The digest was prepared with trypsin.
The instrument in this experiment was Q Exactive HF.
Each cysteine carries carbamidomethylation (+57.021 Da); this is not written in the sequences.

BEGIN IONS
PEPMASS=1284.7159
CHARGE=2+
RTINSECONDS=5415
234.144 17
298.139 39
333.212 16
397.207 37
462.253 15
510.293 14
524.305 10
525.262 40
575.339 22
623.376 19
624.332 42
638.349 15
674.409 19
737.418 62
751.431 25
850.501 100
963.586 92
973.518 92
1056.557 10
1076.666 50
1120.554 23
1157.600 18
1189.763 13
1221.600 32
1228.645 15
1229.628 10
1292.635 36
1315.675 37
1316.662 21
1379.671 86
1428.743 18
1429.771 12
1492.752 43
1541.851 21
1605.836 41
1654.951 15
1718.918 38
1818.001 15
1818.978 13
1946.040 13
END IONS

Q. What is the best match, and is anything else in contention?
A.
1. LLPAEVQVILLSATM[+15.9949]PSDVLEVSK [99%]

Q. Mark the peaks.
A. 234.144: y2, 298.139: internal PAE, 333.212: y3, 397.207: internal PAEV, 462.253: y4, 524.305: b5, 525.262: internal PAEVQ, 575.339: y5, 623.376: b6, 624.332: internal PAEVQV, 674.409: y6, 751.431: b7, 850.501: b8, 963.586: b9, 973.518: y9, 1056.557: y10-CH4SO, 1076.666: b10, 1120.554: y10, 1157.600: y11-CH4SO, 1189.763: b11, 1221.600: y11, 1228.645: y12-CH4SO, 1292.635: y12, 1315.675: y13-CH4SO, 1379.671: y13, 1492.752: y14, 1605.836: y15, 1718.918: y16, 1818.001: y17, 1946.040: y18